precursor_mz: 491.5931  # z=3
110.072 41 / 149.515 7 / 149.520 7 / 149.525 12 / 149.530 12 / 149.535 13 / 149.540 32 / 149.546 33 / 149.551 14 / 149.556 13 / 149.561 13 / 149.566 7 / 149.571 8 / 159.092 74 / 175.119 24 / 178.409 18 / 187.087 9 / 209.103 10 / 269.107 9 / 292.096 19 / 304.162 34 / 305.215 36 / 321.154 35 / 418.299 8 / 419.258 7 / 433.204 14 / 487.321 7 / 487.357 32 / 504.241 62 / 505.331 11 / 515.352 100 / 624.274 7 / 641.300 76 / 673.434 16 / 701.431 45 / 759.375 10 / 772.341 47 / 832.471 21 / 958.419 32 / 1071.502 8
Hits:
1. (+304.21)-PIWMHAEER	secure, 99%
Elemental formula: C60[13C]7H102N16[15N]2O17S
Calculated monoisotopic mass: 1471.7567 Da
Intensity explained: 73%
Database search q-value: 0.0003
Neutral mass: 1471.757 Da
Order not fixed by the main ion series: none
Annotation: imm. H at 110.072, imm. W at 159.092, y1 at 175.119, int(HA) at 209.103, int(MH) at 269.107, y2 at 304.162, intact tag at 305.215, y5 2+ at 321.154, y3 at 433.204, a2 at 487.357, y4 at 504.241, b2 at 515.352, y5-NH3 at 624.274, y5 at 641.300, a3 at 673.434, b3 at 701.431, y6 at 772.341, b4 at 832.471, y7 at 958.419, y8 at 1071.502

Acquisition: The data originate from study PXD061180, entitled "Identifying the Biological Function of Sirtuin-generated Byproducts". Species sampled: Homo sapiens. Sample conditions: strain: HCT116; material: cell lysate; extract: soluble fraction after 48-58 °C heat gradient; multiplexed treatments: water control, O-acetyl-ADP-ribose, ADP-ribose, nicotinamide, NAD, AMP (1 mM each). For digestion, trypsin was used. How were the spectra acquired? On Orbitrap Fusion Lumos, using HCD.